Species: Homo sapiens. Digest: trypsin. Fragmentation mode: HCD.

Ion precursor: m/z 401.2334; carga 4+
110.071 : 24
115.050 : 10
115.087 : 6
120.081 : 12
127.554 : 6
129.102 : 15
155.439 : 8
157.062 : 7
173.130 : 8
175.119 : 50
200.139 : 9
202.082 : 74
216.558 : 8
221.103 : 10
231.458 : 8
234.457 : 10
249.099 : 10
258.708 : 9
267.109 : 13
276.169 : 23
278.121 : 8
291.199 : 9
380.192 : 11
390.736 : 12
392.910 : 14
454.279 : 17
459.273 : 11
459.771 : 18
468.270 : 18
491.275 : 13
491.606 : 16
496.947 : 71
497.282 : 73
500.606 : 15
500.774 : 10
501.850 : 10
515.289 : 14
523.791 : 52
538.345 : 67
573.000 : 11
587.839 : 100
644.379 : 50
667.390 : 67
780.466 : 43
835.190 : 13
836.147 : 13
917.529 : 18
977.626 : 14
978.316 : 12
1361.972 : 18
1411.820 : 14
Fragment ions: {"y1": 175.119, "y4": 538.345, "y5": 667.390, "y6": 780.466, "y6++": 390.736, "y7": 917.529, "y7++": 459.273, "y8++": 523.791, "y9++": 587.839, "y10++": 644.379, "y12+++": 496.947, "b8++": 468.270, "a2": 173.130, "internal SN": 202.082, "internal EH-H2O": 249.099, "internal EH": 267.109, "internal EHL": 380.192, "immonium H": 110.071, "y12+++ 13C": 497.282}
Hits:
1. ISNIKEHLEHLLR | 0.99
Mods: none | Monoisotopic mass: 1600.9049 Da | Precursor mass error: -0.3 ppm | Share of listed intensity explained: 67% | Cleavages seen: 9 of 12 | Observed mass: 1600.904 Da